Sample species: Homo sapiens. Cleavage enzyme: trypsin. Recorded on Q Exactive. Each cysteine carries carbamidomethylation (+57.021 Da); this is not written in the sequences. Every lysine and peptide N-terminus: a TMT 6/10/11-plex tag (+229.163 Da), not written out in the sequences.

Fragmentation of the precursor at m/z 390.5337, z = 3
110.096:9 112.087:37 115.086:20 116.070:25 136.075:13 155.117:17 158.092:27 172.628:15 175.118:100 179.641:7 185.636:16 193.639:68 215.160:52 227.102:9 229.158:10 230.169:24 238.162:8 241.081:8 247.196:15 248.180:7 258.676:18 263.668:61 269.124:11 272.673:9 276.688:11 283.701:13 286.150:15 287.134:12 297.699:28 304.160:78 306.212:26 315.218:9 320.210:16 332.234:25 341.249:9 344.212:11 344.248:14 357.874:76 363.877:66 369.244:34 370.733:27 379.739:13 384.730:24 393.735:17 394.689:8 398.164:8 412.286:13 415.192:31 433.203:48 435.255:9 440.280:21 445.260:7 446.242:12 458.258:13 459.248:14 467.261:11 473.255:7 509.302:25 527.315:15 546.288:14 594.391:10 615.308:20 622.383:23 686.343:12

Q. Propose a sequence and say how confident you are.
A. RAS[Phospho]LEER (confidence 99%)

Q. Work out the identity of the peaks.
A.
- y1, 175.118
- y2, 304.160
- y3, 433.203
- y4, 546.288
- b1^2, 193.639
- b2^2, 229.158
- y1-NH3, 158.092
- y2-H2O, 286.150
- y2-NH3, 287.134
- y3-H2O, 415.192
- y5-H3PO4, 615.308
- y6-H3PO4, 686.343
- b2-NH3, 440.280
- b3-H3PO4^2, 263.668
- b4-H3PO4^2, 320.210
- b5-H3PO4^2, 384.730
- precursor-H3PO4^3, 357.874
- Imm-R-NH3, 112.087
- cleaved tag, 230.169

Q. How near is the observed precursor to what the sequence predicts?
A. The deviation from the calculated m/z of 390.5341 is -1.0 ppm.

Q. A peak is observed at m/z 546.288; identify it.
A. The annotation at m/z 546.288 is y4, which stands for the last 4 residues (LEER), charge 1+.